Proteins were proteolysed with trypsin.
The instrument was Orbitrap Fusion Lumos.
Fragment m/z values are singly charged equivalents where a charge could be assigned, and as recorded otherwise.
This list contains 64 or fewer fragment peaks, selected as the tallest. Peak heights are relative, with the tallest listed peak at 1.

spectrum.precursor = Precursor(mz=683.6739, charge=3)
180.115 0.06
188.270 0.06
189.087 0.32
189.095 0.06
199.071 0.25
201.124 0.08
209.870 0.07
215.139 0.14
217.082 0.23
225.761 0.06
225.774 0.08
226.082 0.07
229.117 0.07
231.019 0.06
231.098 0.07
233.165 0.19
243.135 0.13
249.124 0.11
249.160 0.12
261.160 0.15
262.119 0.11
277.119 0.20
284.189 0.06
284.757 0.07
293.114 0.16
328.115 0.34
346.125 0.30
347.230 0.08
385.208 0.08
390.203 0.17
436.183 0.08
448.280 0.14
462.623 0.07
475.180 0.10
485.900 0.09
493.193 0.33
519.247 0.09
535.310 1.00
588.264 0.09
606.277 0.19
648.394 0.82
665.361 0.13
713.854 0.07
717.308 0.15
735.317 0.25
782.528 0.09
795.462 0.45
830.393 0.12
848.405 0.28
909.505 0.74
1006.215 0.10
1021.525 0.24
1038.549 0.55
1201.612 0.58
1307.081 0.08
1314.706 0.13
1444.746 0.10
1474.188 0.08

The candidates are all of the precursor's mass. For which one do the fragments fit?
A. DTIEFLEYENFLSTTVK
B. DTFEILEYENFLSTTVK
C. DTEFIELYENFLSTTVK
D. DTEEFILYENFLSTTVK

DTEFIELYENFLSTTVK, listed as C. The b and y ions that match come to 11 for A, 12 for B, 15 for C and 13 for D.

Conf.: 0.99
Matched peaks: 189.087 = a2 | 199.071 = b2-H2O | 201.124 = internal LS | 215.139 = internal IE-CO | 217.082 = b2 | 231.098 = internal TE | 233.165 = internal FI-CO | 243.135 = internal IE | 249.124 = internal EF-CO | 261.160 = internal FI | 262.119 = internal NF | 277.119 = internal EF | 293.114 = internal YE | 328.115 = b3-H2O | 346.125 = b3 | 347.230 = y3 | 390.203 = internal EFI | 448.280 = y4 | 475.180 = b4-H2O | 493.193 = b4 | 519.247 = internal EFIE | 535.310 = y5 | 588.264 = b5-H2O | 606.277 = b5 | 648.394 = y6 | 713.854 = y12-NH3++ | 717.308 = b6-H2O | 735.317 = b6 | 795.462 = y7 | 830.393 = b7-H2O | 848.405 = b7 | 909.505 = y8 | 1021.525 = y9-NH3 | 1038.549 = y9 | 1201.612 = y10 | 1314.706 = y11